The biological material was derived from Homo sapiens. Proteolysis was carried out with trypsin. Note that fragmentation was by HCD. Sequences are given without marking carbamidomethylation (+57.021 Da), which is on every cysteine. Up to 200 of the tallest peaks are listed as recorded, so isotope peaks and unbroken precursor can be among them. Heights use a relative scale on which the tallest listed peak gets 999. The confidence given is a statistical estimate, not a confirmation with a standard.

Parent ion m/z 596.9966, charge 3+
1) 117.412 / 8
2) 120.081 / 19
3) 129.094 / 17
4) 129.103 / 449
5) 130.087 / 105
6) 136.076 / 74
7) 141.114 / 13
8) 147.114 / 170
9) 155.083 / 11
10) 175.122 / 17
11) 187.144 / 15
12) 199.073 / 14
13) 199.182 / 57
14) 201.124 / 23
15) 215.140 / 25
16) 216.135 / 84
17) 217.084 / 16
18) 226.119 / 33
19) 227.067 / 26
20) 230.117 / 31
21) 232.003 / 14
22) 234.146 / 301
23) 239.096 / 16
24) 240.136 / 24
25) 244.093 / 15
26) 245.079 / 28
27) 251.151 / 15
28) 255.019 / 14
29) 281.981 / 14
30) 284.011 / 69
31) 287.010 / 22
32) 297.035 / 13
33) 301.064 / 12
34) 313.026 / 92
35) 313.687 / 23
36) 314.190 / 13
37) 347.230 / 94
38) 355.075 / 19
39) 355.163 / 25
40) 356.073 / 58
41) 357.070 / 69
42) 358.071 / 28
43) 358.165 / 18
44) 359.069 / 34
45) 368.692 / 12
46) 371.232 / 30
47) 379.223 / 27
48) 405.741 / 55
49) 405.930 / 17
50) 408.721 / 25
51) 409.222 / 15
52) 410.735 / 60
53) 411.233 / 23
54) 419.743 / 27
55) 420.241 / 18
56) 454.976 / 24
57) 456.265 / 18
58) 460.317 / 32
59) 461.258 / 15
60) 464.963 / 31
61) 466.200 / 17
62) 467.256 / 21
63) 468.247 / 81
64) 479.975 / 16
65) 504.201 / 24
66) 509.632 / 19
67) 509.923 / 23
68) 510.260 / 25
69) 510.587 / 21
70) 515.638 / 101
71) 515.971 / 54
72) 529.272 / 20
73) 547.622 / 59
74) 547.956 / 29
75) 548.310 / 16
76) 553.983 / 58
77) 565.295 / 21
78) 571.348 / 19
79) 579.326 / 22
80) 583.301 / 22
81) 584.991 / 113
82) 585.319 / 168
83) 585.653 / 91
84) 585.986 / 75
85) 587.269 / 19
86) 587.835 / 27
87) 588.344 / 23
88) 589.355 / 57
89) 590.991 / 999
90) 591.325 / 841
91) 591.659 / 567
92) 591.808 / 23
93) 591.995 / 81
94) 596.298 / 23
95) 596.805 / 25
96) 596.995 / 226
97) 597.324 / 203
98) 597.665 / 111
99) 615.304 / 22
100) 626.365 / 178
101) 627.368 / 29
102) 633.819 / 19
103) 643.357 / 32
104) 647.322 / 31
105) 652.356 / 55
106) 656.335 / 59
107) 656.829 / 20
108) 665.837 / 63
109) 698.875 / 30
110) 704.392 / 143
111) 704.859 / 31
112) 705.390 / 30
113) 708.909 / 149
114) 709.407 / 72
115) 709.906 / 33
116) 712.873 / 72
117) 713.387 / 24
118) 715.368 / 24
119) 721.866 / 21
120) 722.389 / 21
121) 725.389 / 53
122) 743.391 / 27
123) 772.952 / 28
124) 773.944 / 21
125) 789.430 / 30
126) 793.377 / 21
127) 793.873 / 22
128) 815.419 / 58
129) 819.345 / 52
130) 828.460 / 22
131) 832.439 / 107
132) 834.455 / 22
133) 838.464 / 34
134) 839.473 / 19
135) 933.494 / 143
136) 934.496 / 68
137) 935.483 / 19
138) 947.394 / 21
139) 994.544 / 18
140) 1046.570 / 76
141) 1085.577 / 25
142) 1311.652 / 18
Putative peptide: EDKLEKLTQDEIISK [near certain]
Modifications: none
Mass error: +9.1 ppm
Share of listed intensity explained: 69%
Bonds covered: 14 of 14
Observed mass: 1787.968 Da
Annotation:
129.103 y1-H2O
130.087 y1-NH3
147.114 y1
187.144 internal LT-CO
201.124 internal IS
215.140 internal LT
216.135 y2-H2O
217.084 a2
227.067 b2-H2O
230.117 internal TQ
234.146 y2
244.093 internal QD
245.079 b2
347.230 y3
355.163 b3-H2O
358.165 internal DEI
371.232 internal KLE
419.743 b7-H2O 2+
420.241 b7-H2O 2+ iso1
460.317 y4
467.256 y8 2+
468.247 b4-H2O
515.638 y13 3+
515.971 y13 3+ iso1
553.983 y14 3+
571.348 y5-H2O
579.326 y10-NH3 2+
587.835 y10 2+
589.355 y5
590.991 parent-H2O 3+
591.325 parent-H2O 3+ iso1
591.659 parent-H2O 3+ iso2
591.808 b10-H2O 2+
591.995 parent-H2O 3+ iso3
596.995 parent 3+
597.324 parent 3+ iso1
615.304 b5
643.357 y11-H2O 2+
652.356 y11 2+
656.335 b11-H2O 2+
704.392 y6
705.390 y6 iso1
708.909 y12 2+
709.407 y12 2+ iso1
709.906 y12 2+ iso2
712.873 b12-H2O 2+
721.866 b12 2+
725.389 b6-H2O
743.391 b6
772.952 y13 2+
815.419 y7-NH3
832.439 y7
838.464 b7-H2O
839.473 b7-H2O iso1
933.494 y8
934.496 y8 iso1
1046.570 y9
1085.577 b9
1311.652 b11-H2O